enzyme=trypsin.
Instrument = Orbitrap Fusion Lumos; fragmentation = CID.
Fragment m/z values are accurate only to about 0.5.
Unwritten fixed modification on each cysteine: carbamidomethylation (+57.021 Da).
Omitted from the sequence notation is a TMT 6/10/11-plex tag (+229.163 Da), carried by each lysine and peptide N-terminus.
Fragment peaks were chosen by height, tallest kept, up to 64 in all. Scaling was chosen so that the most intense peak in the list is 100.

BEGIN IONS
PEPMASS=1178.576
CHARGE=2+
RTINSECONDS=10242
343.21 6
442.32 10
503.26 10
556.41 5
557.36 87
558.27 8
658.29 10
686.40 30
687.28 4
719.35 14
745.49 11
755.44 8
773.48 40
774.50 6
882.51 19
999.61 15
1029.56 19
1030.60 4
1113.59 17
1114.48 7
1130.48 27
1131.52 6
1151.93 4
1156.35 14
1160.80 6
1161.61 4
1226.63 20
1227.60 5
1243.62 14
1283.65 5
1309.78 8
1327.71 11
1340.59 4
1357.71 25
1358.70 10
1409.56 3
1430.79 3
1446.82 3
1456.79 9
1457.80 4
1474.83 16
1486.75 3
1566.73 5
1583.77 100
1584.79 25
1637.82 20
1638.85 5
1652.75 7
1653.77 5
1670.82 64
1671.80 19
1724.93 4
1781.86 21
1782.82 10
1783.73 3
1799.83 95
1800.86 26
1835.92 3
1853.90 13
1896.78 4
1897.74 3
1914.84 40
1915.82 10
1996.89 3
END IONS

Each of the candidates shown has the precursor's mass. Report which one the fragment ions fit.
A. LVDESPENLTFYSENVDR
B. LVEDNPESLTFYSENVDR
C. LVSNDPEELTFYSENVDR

LVDESPENLTFYSENVDR (A). b and y ions that find a matching peak: 25 for A, 18 for B and 17 for C.

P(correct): 99%
Interpreted peaks: b1 at 343.21, b2 at 442.32, y4 at 503.26, b3 at 557.36, b3 13C at 558.27, a4 at 658.29, b4 at 686.40, b4 13C at 687.28, y6 at 719.35, a5 at 745.49, b5-H2O at 755.44, b5 at 773.48, b5 13C at 774.50, y7 at 882.51, b7 at 999.61, y8 at 1029.56, y8 13C at 1030.60, b8 at 1113.59, b8 13C at 1114.48, y9 at 1130.48, y9 13C at 1131.52, b9 at 1226.63, b9 13C at 1227.60, y10 at 1243.62, b10-H2O at 1309.78, b10 at 1327.71, y11-NH3 at 1340.59, y11 at 1357.71, y11 13C at 1358.70, a11 at 1446.82, b11-H2O at 1456.79, b11 at 1474.83, y12 at 1486.75, y13-NH3 at 1566.73, y13 at 1583.77, y13 13C at 1584.79, b12 at 1637.82, b12 13C at 1638.85, y14-H2O at 1652.75, y14 at 1670.82, y14 13C at 1671.80, b13 at 1724.93, y15-H2O at 1781.86, y15 at 1799.83, y15 13C at 1800.86, b14-H2O at 1835.92, b14 at 1853.90, y16-H2O at 1896.78, y16 at 1914.84, y16 13C at 1915.82, y17-NH3 at 1996.89